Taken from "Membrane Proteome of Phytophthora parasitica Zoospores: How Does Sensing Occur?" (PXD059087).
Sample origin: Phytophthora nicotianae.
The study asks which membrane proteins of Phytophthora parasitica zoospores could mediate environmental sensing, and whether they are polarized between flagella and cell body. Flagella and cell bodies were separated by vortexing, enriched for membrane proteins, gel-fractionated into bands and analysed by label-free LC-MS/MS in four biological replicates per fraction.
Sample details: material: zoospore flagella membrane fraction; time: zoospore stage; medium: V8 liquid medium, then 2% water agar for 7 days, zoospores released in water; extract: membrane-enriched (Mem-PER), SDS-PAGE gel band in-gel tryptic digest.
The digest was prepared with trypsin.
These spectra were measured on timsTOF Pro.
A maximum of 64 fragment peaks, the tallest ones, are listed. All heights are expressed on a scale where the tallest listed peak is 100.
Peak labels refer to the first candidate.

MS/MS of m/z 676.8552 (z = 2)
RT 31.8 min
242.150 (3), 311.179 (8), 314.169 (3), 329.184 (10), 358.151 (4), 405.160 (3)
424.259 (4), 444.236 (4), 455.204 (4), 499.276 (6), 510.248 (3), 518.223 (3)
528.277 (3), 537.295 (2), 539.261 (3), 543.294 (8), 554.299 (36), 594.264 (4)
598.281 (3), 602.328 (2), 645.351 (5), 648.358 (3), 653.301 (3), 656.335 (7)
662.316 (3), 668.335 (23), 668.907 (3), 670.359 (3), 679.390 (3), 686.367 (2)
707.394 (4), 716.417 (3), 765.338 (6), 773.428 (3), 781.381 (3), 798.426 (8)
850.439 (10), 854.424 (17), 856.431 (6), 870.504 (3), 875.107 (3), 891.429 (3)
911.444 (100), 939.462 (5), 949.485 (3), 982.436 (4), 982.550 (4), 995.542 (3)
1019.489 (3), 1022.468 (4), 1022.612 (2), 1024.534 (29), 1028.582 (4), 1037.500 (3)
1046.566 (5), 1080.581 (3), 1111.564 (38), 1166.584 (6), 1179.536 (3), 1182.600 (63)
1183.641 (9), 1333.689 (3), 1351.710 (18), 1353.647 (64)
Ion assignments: 554.30 (y4+), 854.42 (y6+), 911.44 (y7+), 1024.53 (y8+), 1111.56 (y9+), 1182.60 (y10+), 242.15 (b3+), 329.18 (b4+), 424.26 (b5-H2O+), 358.15 (int(GWN)), 455.20 (int(GWNP))
Likeliest peptide: AVASIGWNPYFK [99%]
Calculated mass: 1351.6925 Da | Error: +2.5 ppm | Bond coverage: 6 of 11 | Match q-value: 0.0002